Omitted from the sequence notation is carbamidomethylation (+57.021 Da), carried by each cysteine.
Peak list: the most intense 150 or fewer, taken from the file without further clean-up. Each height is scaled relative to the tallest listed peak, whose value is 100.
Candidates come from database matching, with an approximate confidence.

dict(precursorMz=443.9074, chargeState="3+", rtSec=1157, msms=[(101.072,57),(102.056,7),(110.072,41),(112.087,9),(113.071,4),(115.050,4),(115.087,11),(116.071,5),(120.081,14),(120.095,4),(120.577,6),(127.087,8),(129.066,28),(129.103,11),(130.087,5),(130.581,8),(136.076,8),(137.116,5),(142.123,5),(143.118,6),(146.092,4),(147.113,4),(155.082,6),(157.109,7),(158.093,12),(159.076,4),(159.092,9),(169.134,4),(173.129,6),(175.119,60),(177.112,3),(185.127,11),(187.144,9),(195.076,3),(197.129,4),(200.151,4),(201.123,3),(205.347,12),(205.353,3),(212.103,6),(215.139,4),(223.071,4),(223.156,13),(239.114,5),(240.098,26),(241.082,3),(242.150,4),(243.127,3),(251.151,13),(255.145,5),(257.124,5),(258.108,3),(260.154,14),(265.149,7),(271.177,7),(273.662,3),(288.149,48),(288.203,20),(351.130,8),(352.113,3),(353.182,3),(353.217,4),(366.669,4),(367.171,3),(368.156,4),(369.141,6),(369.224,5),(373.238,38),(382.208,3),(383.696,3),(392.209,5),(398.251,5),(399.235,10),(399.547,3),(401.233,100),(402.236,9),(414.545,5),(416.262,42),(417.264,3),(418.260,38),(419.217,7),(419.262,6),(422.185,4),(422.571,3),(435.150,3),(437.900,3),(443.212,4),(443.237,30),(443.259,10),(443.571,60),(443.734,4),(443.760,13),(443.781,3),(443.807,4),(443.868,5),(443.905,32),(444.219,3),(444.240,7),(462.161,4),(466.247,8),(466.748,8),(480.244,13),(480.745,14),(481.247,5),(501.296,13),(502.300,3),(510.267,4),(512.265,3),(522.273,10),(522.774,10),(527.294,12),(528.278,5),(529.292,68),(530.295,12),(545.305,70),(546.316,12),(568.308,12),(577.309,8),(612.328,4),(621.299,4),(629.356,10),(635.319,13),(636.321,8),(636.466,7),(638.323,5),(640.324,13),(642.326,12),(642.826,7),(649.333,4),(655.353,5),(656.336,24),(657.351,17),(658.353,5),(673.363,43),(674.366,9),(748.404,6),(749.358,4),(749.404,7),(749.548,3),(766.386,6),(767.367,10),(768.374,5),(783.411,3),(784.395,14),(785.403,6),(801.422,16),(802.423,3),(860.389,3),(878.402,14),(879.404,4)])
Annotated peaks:
ion	m/z
Q immonium	101.072
E immonium	102.056
R-NH3 immonium	112.087
y1-H2O	157.109
y1-NH3	158.093
y1	175.119
int(QE-H2O)	240.098
int(LQ)	242.150
int(QQ)	257.124
int(QE)	258.108
a2	260.154
b4++	265.149
y2-NH3	271.177
b2	288.149
y2	288.203
a3	373.238
y6-H2O++	392.209
y3-H2O	398.251
y3-NH3	399.235
b3	401.233
b3 isotope	402.236
y3	416.262
y3 isotope	417.264
precursor-H2O+++	437.900
precursor+++	443.905
precursor+++ isotope	444.240
a4	501.296
a4 isotope	502.300
b4-NH3	512.265
y4-H2O	527.294
y4-NH3	528.278
b4	529.292
b4 isotope	530.295
y4	545.305
a5	629.356
b5-NH3	640.324
y5-H2O	655.353
y5-NH3	656.336
b5	657.351
b5 isotope	658.353
y5	673.363
y5 isotope	674.366
y6-H2O	783.411
y6-NH3	784.395
y6-NH3 isotope	785.403
y6	801.422
y6 isotope	802.423
Best hit: RMLQQQEQLR
Assignment confidence: 99%
Modified residues: none
Monoisotopic mass: 1328.6983 Da
Explained intensity: 53%
Bond coverage: 8 of 9
Neutral mass: 1328.700 Da

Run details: The material is from Homo sapiens. Sample conditions: strain: HEK293; material: cells; method: SILAC labelling; fraction: 14. The digestion used trypsin. Fragmentation type: HCD.